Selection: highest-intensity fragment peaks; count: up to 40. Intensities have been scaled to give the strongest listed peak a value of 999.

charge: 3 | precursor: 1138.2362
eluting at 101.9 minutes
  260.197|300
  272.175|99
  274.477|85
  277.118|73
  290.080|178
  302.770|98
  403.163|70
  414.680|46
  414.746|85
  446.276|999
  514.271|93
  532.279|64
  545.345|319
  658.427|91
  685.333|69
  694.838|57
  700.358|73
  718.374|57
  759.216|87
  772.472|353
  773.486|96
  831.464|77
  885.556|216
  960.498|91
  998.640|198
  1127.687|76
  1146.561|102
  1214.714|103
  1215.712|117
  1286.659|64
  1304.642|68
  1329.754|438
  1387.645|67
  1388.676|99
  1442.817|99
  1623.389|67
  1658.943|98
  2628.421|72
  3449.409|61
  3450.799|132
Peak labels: 260.197 -> y2; 277.118 -> internal FE; 290.080 -> internal EC(+57.02); 403.163 -> internal C(+57.02)EI; 446.276 -> y3; 514.271 -> b5-H2O; 532.279 -> b5; 545.345 -> y4; 658.427 -> y5; 700.358 -> b7-H2O; 718.374 -> b7; 772.472 -> y6; 831.464 -> b8; 885.556 -> y7; 960.498 -> b9; 998.640 -> y8; 1127.687 -> y9; 1146.561 -> b11; 1214.714 -> y10; 1215.712 -> y10 13C; 1304.642 -> b13; 1329.754 -> y11; 1388.676 -> y24-H2O^2; 1442.817 -> y12
Assignment: FPTSVSVLEGEGTTFEC(+57.02)EIDSELLNLVWLK
Match probability: 0.99
Alternatives: none
PTMs: carbamidomethylation on C17
Chemical formula: C154H238N34O51S
Bond coverage: 17 of 29
From protein: Bent, isoform F (bt, D1YSG0)
Taxon: Drosophila melanogaster

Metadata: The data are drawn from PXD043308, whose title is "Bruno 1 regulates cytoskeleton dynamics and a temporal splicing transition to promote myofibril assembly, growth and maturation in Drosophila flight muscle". Sample species: Drosophila melanogaster. Sample details: material: flight muscle. Protein digestion was performed with trypsin. Tandem mass spectra were obtained on Q Exactive HF by means of HCD fragmentation.